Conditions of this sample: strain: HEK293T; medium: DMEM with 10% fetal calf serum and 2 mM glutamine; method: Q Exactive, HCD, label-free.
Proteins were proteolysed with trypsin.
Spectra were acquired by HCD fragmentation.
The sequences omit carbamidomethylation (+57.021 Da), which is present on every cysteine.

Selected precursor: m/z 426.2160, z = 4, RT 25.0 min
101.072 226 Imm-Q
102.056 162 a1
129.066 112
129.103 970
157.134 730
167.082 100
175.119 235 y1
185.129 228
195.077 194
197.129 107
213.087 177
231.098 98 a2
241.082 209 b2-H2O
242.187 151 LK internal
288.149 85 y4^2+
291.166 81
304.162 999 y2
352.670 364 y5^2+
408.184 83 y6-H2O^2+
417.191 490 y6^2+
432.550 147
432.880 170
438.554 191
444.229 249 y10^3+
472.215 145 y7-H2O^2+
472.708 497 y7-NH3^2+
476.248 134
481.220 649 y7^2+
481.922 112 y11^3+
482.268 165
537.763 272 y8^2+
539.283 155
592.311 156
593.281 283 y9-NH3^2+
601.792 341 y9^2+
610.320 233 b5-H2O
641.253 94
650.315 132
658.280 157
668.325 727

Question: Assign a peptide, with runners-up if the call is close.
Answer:
* EELKQIQEERDER (0.99)

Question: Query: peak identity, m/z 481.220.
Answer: The ion y7^2+ accounts for m/z 481.220: the last 7 residues (QEERDER), charge 2+.

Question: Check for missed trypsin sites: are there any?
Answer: The chain stayed uncut after K4 and R10, which makes 2.

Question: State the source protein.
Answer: U2 snRNP-associated SURP motif-containing protein (U2SURP, O15042), residues 209 to 221.

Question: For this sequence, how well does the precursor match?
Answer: The error is +1.1 ppm, given a calculated m/z of 426.2155.